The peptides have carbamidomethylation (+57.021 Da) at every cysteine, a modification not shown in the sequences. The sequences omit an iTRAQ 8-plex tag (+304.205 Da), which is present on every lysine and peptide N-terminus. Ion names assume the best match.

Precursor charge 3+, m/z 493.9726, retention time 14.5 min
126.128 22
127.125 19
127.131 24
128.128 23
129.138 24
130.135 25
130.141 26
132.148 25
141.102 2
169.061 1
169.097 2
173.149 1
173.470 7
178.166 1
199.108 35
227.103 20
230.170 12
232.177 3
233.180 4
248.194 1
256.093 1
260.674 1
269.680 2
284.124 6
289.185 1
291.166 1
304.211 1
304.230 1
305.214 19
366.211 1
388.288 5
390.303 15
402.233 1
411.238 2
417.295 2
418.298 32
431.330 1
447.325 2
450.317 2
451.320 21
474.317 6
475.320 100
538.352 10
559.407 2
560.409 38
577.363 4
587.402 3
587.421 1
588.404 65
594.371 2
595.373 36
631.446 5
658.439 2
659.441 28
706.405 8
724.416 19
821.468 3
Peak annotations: internal AP-CO at 141.102, internal AP at 169.097, internal PE-CO at 199.108, internal PE at 227.103, y2-H2O++ at 260.674, y2++ at 269.680, internal PEG at 284.124, y3-H2O++ at 289.185, tag ion at 305.214, a1 at 390.303, y5-H2O++ at 402.233, y5++ at 411.238, b1 at 418.298, a2 at 447.325, y1 at 451.320, b2 at 475.320, y2 at 538.352, a3 at 560.409, y3-H2O at 577.363, b3 at 588.404, y3 at 595.373, a4 at 631.446, b4 at 659.441, y4-H2O at 706.405, y4 at 724.416, y5 at 821.468
Proposed peptide: LGLAPEGSK (99%)
Molecular formula: C52[13C]14H114N16[15N]2O19 | Calculated mass: 1478.8918 Da | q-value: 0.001 | Species: Saccharomyces cerevisiae | Observed mass: 1478.896 Da

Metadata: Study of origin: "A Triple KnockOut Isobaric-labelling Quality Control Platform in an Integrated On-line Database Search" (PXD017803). Sample origin: Saccharomyces cerevisiae. Yeast digests labelled with TMTpro following the SL-TMT protocol; analysed on Orbitrap Fusion/Fusion Lumos by real-time search SPS-MS3 or high-resolution MS2. Digestion: trypsin. Fragmentation | HCD.